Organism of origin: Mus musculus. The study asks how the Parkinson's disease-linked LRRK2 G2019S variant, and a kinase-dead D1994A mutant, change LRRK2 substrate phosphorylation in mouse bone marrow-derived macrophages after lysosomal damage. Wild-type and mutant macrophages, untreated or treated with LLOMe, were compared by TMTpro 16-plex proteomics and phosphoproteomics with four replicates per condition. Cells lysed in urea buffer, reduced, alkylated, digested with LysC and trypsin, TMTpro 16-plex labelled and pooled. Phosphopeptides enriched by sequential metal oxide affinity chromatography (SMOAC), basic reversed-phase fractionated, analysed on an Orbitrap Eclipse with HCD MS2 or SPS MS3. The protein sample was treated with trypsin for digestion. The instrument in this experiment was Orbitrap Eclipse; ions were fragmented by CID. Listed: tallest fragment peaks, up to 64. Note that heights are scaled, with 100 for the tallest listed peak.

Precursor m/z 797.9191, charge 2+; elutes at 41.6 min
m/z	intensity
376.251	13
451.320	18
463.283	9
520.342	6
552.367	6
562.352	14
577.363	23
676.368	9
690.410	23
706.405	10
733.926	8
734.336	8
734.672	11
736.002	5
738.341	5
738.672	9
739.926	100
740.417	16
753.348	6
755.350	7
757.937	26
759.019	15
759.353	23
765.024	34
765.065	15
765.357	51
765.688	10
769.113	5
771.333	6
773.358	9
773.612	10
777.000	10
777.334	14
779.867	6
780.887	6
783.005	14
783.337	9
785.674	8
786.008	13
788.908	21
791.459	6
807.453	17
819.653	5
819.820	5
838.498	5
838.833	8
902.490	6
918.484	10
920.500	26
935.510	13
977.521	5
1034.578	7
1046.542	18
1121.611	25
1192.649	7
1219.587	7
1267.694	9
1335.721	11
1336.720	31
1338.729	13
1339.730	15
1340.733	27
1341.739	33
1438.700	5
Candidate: [+304.2071]-ASVQTEGS[+79.9663]K[+304.2071]
Estimated probability: 99%
Formula: C52[13C]14H114N13[15N]4O25P
Theoretical neutral mass: 1593.8260 Da
Cleavages seen: 8 of 8
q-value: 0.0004
Source protein: Protein mono-ADP-ribosyltransferase PARP3 (Parp3, Q3ULW8)
Species: Mus musculus
Ions assigned:
b1 376.25
y1 451.32
b2 463.28
y2-H3PO4 520.34
b3 562.35
y3-H3PO4 577.36
b4 690.41
y4-H3PO4 706.41
parent-H2O^2 788.91
b5 791.46
y5-H3PO4 807.45
b6-H2O 902.49
b6 920.50
y6-H3PO4 935.51
b7 977.52
y7-H3PO4 1034.58
b8-H3PO4 1046.54
y8-H3PO4 1121.61
y8 1219.59